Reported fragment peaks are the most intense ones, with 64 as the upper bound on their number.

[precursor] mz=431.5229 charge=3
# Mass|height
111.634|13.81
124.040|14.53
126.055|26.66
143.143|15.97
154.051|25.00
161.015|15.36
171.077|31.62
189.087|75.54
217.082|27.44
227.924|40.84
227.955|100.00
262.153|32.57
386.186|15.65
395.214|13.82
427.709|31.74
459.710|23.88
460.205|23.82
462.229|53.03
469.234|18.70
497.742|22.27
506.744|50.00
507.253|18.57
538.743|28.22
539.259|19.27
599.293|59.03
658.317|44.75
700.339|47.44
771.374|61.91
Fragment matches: y2 (262.153), y4 (462.229), y5 (599.293), y6 (700.339), y7 (771.374), y7++ (386.186), y8++ (459.710), y10++ (538.743), b2 (217.082), y8-CH4SO++ (427.709), y10-CH4SO++ (506.744), a2 (189.087)
First choice: SEGTM[Oxidation]ATHAESR
Assignment confidence: 0.99
Competing matches: none close
Chemical formula: C49H81N17O22S
Precursor mass error: +0.5 ppm
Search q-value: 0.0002
Measured neutral mass: 1291.547 Da
Order taken from the database: S1-E2, G3-T4, A9-E10, S11-R12

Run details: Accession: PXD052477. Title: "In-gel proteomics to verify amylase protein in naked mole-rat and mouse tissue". Organisms in this study: Mus musculus and Heterocephalus glaber. The sample: extract: in-gel tryptic digest. Proteolytic enzyme: trypsin. Measured on Orbitrap Exploris 480 (HCD).